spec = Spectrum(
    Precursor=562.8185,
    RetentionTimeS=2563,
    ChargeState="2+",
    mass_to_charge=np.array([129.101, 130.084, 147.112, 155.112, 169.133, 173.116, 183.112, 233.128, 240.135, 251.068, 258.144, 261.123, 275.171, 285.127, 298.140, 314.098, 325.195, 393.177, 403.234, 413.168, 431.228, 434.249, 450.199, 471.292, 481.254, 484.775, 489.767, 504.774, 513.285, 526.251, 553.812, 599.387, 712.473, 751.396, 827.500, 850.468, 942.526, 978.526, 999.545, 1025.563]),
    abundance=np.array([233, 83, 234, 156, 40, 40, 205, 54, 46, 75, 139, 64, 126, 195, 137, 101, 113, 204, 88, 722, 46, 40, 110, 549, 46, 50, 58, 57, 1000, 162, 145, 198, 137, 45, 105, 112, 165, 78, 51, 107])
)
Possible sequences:
* [Delta:H(2)C(2)]-VGDDLKPVQK, 60%
Annotation: y1-H2O = 129.10, y1-NH3 = 130.08, y1 = 147.11, b2 = 183.11, y2-NH3 = 258.14, y2 = 275.17, b3 = 298.14, b4 = 413.17, y4 = 471.29, b9-NH3^2 = 481.25, b9^2 = 489.77, b5 = 526.25, precursor-H2O^2 = 553.81, y5 = 599.39, y6 = 712.47, b7 = 751.40, y7 = 827.50, b8 = 850.47, y8 = 942.53, b9 = 978.53, y9 = 999.55

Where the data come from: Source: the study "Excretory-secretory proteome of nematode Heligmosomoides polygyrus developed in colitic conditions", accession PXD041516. The analysed material came from Heligmosomoides polygyrus bakeri. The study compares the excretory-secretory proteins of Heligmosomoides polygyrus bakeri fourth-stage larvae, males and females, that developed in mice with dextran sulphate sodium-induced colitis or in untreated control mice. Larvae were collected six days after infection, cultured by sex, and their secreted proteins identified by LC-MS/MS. Experimental condition: material: excretory-secretory products; time: L4 stage (6 days post infection). enzyme=trypsin. Measured on LTQ Orbitrap Elite.